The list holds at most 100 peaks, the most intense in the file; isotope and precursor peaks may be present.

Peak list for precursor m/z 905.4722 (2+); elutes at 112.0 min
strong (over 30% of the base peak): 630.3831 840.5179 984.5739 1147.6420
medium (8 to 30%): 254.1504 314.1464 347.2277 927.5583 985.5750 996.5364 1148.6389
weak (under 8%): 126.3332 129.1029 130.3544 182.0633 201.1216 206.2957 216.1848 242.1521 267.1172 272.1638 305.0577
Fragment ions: y1-H2O = 129.10, internal-SL = 201.12, b3-H2O = 254.15, b3 = 272.16, y3 = 347.23, y6 = 630.38, y8 = 840.52, y9 = 927.56, y10 = 984.57, y10 iso1 = 985.58, y11 = 1147.64, y11 iso1 = 1148.64
Possible sequences: {"ASLEDFYGSPIPSVSLK": "90%"}
Formula: C83H128N18O27; Monoisotopic mass: 1808.9196 Da; Share of listed intensity explained: 84%; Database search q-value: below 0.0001; Taxon: Mus musculus; Residues the ladder does not order: A1-L3, E4-F6, P10-I11, P12-V14, S15-K17

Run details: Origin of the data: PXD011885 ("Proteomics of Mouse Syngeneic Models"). The material is from Mus musculus. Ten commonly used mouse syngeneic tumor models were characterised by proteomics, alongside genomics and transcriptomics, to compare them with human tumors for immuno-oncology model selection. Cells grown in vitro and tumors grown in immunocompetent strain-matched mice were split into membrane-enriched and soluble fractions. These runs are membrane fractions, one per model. Experimental condition: strain: RENCA; tumor type: renal cancer; extract: membrane-enriched fraction. Proteins were digested with trypsin. Run on Q Exactive, fragmented with HCD.